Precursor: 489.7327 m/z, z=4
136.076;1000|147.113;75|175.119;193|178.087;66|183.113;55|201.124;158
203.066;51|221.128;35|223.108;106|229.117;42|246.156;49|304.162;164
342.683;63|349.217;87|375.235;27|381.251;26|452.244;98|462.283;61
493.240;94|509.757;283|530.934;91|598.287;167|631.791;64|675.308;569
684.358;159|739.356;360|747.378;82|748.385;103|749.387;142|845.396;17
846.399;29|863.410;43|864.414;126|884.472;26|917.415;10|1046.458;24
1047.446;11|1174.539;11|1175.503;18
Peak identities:
- 175.119: y1 +R
- 304.162: y2 +E
- 747.378: y5 +WKE
- 452.244: y6^2 +R
- 509.757: y7^2 +D
- 631.791: y9^2 +ED
- 675.308: y10^2 +S
- 739.356: y11^2 +K
- 493.240: y11^3
- 530.934: y12^3 +I
- 598.287: y14^3 +SD
- 223.108: a2
- 201.124: int(DI-28)
- 203.066: int(SD)
- 229.117: int(DI)
- 136.076: imm Y
Possible identities:
1) YSDIKSEDDRWKEER (prob. 0.99)
Modified residues: none; Share of listed intensity explained: 74%

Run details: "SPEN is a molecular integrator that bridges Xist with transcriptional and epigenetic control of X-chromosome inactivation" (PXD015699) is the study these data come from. Biological source: Mus musculus. The study asks how the Xist-binding protein SPEN mediates gene silencing during X-chromosome loss of activity in mouse embryos and embryonic stem cells. Proteomics after GFP-trap pull-down from nuclear extracts was used to identify protein partners of SPEN's SPOC domain. The digestion used trypsin. Fragmentation was carried out by HCD, with Q Exactive HF-X as the instrument.